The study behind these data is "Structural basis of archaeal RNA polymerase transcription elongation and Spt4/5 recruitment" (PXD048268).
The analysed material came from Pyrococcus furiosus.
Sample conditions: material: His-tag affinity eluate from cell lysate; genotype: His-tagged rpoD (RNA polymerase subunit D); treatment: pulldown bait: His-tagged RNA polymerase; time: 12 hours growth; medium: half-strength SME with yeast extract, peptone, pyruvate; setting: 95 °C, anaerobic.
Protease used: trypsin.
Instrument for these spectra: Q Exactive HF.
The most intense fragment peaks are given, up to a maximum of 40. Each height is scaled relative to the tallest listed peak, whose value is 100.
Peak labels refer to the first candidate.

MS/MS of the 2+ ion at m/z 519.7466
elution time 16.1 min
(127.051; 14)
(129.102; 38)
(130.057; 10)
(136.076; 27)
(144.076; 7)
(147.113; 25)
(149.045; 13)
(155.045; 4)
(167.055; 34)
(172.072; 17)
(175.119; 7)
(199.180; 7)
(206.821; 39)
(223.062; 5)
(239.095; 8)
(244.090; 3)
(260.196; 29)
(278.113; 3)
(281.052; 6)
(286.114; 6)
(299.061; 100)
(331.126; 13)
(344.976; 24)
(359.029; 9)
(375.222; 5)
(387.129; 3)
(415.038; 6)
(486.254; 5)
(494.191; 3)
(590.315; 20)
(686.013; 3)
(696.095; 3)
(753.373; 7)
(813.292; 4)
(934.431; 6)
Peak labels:
| m/z | ion |
|---|---|
| 147.113 | y1+ +K |
| 260.196 | y2+ +L |
| 375.222 | y3+ +D |
| 590.315 | y5+ +SQ |
| 753.373 | y6+ +Y |
| 172.072 | b2+ +NG |
| 286.114 | b3+ +N |
| 129.102 | y1-H2O+ |
| 486.254 | y4-NH3+ |
| 155.045 | b2-NH3+ |
| 144.076 | a2+ |
| 331.126 | int SQD |
| 494.191 | int YSQD |
| 136.076 | imm Y |
Candidate: NGNYSQDLK - 99%
Molecular formula: C43H67N13O17 | Mass error: +0.8 ppm | Intensity explained: 40% | Measured neutral mass: 1037.479 Da